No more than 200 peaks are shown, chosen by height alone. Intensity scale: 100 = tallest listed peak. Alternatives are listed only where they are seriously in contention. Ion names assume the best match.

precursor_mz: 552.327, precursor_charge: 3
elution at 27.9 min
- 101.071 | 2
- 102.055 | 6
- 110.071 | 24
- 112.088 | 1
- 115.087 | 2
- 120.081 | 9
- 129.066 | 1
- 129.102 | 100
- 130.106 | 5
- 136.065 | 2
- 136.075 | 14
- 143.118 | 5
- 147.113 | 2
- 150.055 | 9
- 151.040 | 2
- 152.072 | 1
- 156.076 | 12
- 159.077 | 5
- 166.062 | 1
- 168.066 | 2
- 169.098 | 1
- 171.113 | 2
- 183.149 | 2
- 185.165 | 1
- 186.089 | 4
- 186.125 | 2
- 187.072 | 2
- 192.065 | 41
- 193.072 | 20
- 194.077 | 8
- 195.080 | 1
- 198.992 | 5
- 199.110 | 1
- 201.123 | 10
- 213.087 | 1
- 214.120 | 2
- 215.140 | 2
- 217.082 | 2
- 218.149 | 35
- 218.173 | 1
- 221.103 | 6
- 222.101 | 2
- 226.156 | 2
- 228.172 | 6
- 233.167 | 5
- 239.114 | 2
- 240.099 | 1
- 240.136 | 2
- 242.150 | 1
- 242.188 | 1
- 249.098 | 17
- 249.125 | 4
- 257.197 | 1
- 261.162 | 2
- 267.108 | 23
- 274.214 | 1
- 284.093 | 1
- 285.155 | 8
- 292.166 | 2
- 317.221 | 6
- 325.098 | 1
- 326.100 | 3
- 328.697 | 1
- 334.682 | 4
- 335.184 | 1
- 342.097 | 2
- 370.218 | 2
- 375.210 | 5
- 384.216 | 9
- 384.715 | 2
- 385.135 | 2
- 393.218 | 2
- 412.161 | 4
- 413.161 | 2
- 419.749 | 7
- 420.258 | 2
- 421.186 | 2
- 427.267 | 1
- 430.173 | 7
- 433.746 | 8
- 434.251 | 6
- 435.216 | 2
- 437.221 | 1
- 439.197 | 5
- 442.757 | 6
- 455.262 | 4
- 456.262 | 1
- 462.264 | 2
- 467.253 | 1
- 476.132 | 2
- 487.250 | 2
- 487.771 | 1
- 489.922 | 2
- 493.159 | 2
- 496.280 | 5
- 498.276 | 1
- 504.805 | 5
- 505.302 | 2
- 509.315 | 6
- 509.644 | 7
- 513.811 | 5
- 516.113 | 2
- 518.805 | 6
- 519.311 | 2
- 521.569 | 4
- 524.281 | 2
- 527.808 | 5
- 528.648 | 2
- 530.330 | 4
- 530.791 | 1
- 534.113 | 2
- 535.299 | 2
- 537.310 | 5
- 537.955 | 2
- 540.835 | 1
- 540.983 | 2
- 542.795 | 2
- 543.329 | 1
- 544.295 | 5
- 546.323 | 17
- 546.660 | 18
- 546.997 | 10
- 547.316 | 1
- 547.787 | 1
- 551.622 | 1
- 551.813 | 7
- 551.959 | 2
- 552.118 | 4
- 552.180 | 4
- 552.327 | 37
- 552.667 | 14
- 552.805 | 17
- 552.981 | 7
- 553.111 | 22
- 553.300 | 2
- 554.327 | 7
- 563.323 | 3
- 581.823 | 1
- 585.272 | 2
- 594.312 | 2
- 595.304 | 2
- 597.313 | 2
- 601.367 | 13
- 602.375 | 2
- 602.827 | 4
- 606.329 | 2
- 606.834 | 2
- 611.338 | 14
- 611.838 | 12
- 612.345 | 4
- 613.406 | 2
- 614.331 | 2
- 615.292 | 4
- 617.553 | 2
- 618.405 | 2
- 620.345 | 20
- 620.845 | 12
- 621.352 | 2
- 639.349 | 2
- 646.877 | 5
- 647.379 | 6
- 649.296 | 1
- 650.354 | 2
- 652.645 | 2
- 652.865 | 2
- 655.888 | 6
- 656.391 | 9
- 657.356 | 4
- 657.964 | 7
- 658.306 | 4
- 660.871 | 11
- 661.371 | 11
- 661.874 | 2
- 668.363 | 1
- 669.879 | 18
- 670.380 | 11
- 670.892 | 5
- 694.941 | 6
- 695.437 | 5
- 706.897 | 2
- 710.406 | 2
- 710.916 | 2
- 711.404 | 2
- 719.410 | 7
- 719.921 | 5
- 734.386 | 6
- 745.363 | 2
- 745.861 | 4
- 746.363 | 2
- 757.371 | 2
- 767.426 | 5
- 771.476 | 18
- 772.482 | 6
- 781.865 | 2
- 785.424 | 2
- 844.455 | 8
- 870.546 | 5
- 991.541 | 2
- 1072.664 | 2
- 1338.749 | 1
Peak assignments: precursor^3 (552.327), y2 (218.149), immonium H (110.071), b2 (267.108), b11^2 (620.345), b12^2 (669.879), y8 (771.476), precursor-18^3+i (546.660), b2-18 (249.098), precursor-18^3 (546.323), b11-18^2 (611.338), immonium Y (136.075), y6 (601.367), b11^2+i (620.845), b11-18^2+i (611.838), b12-17^2 (661.371), b12^2+i (670.380), b12-18^2 (660.871), y2-17 (201.123), precursor-18^3+2i (546.997), b6-18^2 (384.216), int ANV (285.155), b7-18^2 (433.746), b3 (430.173), b10-18^2 (554.327), b13^2 (719.410), int KV (228.172), y13^2 (694.941), b7-18^2+i (434.251), y3 (317.221), y14^3 (509.315), b7^2 (442.757), a1 (102.055), y8+i (772.482), b9-18^2 (518.805), int GI-28 (143.118), b9^2 (527.808), b6-18 (767.426), y13^2+i (695.437), y9 (870.546), b11-18^2+2i (612.345), b3-18 (412.161), int AN (186.089), b5-18^2 (334.682), y5 (530.330), b10^2 (563.323), int GI (171.113), int NV (214.120), int YK (292.166), b13-18^2 (710.406), b8-18^2 (462.264), int YKK (420.258), b6-18^2+i (384.715), y6+i (602.375), b6^2 (393.218), b6 (785.424), b12-17^2+i (661.874), b11^2+2i (621.352), int NV-28 (186.125), b3-18+i (413.161), y12^2 (613.406), a2 (239.114), int KK (257.197), b5-18 (668.363), b12 (1338.749), y11-17^2 (540.835), int GIA (242.150), b5-18^2+i (335.184), y9-17^2 (427.267)
Interpretation: EHYKKVVGIANVVKA [99%]
Calculated mass: 1653.9566 Da
Matched intensity: 48%
Backbone bonds with an ion: 10 of 14
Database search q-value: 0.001
Organism: Diaphorina citri
Neutral mass: 1653.959 Da

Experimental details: Species: Diaphorina citri. The peptides were analyzed without enzymatic digestion. What were the spectra measured on? Orbitrap Fusion Lumos.